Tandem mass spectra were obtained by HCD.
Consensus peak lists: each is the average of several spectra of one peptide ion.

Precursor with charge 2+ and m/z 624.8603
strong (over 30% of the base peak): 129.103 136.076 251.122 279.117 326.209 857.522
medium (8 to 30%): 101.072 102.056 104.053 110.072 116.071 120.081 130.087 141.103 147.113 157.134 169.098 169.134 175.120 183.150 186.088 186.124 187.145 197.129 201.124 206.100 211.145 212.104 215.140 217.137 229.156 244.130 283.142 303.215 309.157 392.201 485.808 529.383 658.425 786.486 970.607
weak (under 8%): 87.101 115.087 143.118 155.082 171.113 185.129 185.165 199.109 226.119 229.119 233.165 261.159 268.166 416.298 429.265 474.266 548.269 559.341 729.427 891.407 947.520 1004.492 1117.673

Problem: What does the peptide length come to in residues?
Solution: Number of residues: 10.

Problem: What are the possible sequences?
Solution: MFLAQEIIRK [high]

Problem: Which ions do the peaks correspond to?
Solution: 147.113: y1, 303.215: y2, 416.298: y3, 529.383: y4, 658.425: y5, 786.486: y6, 857.522: y7, 429.265: y7(2+), 970.607: y8, 485.808: y8(2+), 1117.673: y9, 559.341: y9(2+), 279.117: b2, 392.201: b3, 129.103: y1-H2O, 130.087: y1-NH3, 251.122: a2, 101.072: Imm-Q, 102.056: Imm-E, 104.053: Imm-M, 120.081: Imm-F

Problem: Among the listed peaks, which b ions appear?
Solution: b2 and b3.

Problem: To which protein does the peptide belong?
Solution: Thymidine phosphorylase (deoA, P07650), residues 1 to 10.